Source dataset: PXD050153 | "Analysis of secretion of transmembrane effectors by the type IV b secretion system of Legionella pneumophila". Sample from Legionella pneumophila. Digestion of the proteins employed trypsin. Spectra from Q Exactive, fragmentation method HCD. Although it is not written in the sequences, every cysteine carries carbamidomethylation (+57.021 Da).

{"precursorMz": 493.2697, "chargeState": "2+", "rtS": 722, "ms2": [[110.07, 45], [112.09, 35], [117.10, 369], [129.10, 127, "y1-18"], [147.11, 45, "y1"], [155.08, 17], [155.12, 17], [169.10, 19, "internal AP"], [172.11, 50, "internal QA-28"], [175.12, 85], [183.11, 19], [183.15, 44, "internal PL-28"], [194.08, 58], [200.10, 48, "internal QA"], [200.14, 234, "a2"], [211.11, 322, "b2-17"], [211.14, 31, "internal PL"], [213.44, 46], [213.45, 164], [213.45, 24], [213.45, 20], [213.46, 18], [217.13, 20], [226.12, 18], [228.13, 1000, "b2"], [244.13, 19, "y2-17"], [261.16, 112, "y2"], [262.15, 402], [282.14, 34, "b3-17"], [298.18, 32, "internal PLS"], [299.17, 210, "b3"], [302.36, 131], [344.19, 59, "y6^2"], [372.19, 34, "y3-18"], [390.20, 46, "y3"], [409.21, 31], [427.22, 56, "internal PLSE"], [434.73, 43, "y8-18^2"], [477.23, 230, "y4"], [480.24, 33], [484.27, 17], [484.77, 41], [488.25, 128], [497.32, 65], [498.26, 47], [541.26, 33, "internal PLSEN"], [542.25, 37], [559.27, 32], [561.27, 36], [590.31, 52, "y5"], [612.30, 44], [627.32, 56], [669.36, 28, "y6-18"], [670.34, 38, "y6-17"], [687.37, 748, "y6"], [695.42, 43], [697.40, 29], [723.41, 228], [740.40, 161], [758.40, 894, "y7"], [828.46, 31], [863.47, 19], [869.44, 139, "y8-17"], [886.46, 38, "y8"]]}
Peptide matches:
- VQAPLSENK	secure
PTMs: none
Chemical formula: C42H72N12O15
Theoretical neutral mass: 984.5240 Da
Mass error: +0.8 ppm